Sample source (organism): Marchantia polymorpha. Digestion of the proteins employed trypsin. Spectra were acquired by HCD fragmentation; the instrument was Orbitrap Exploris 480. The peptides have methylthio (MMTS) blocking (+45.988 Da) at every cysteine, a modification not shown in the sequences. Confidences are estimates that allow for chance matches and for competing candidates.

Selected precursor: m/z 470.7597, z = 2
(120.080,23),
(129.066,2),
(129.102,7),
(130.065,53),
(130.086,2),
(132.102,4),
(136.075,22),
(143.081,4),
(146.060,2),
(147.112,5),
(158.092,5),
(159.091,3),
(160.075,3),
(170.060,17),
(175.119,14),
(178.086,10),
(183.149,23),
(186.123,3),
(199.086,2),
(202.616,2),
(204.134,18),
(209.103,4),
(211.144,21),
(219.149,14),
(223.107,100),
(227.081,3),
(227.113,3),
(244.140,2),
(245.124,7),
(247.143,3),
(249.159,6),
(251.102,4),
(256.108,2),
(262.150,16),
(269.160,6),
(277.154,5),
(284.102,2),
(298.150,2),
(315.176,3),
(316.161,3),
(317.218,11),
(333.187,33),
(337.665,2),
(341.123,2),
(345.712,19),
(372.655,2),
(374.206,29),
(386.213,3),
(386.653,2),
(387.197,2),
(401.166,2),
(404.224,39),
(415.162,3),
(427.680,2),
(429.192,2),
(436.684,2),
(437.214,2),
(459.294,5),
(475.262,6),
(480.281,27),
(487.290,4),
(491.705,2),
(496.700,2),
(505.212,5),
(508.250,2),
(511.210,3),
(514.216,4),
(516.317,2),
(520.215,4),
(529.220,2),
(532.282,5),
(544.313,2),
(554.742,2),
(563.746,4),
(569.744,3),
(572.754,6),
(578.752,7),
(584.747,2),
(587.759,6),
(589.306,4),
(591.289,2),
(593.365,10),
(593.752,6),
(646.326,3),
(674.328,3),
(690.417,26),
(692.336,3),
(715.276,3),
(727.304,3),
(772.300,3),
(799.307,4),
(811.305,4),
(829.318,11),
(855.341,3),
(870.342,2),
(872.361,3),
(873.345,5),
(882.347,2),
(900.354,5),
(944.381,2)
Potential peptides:
* SYPIYIGK - high
Modified residues: none
Calculated monoisotopic mass: 939.5066 Da
Error: -1.8 ppm
Bonds covered: 6 of 7
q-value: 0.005
Source protein: 3-dehydroquinate synthase (AXG93_4324s1570, A0A176W020)
Position in protein: 115-122
Species: Marchantia polymorpha
Order not fixed by the main ion series: S1-Y2
Peak assignments:
- y1-H2O+, 129.102
- y1-NH3+, 130.086
- immonium Y, 136.075
- y1+, 147.112
- y2-H2O+, 186.123
- y2+, 204.134
- a2+, 223.107
- b2+, 251.102
- y3+, 317.218
- y6++, 345.712
- int(YPI), 374.206
- y4+, 480.281
- int(PIYI), 487.290
- int(PIYIG), 544.313
- y5+, 593.365
- y6+, 690.417